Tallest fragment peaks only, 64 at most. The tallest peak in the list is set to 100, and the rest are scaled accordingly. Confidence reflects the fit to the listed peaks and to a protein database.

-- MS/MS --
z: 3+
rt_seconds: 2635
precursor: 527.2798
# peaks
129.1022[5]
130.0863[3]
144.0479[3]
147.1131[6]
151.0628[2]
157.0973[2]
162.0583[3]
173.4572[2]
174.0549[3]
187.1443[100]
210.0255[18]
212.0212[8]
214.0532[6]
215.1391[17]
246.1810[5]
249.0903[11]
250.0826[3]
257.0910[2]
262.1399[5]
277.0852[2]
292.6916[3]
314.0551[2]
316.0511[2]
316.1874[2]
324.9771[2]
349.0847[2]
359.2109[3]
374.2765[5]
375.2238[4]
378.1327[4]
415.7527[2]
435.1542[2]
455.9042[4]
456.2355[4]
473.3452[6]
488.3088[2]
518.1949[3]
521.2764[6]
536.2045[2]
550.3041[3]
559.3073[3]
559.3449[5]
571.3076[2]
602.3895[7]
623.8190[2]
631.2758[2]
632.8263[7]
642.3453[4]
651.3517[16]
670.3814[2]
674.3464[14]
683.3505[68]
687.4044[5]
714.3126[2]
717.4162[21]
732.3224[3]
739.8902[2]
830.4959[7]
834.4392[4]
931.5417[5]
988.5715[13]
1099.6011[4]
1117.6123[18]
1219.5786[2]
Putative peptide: TITM(ox)EGTLDEVKVK (prob. 99%)
Mods: oxidation on M4
Elemental formula: C67H118N16O25S
Explained intensity: 79%
Protein: Conserved domain protein (cbdbA1021, A0A916KMN0)
Location: 20-33
Organism: Dehalococcoides mccartyi
Measured neutral mass: 1578.818 Da
Matched peaks:
y1-H2O	129.1022
y1-NH3	130.0863
y1	147.1131
a2	187.1443
b2	215.1391
y2	246.1810
TM(ox) internal	249.0903
M(ox)E internal	277.0852
y5-H2O^2	292.6916
b3	316.1874
y6^2	359.2109
y3	374.2765
TM(ox)E internal	378.1327
y7^2	415.7527
TM(ox)EG internal	435.1542
y12^3	455.9042
y12^3 13C	456.2355
y4	473.3452
prec-H2O^3	521.2764
y10-H2O^2	550.3041
y10^2	559.3073
y5	602.3895
y11-H2O^2	623.8190
b6-H2O	631.2758
y11^2	632.8263
y12-CH4SO^2	651.3517
y12-H2O^2	674.3464
y12^2	683.3505
y6	717.4162
b7-H2O	732.3224
y13^2	739.8902
y7	830.4959
y8	931.5417
y9	988.5715
y10-H2O	1099.6011
y10	1117.6123

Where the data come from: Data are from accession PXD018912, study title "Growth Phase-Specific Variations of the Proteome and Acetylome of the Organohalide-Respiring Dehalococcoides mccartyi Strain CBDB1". Taxon: Dehalococcoides mccartyi CBDB1. Cleavage enzyme: trypsin.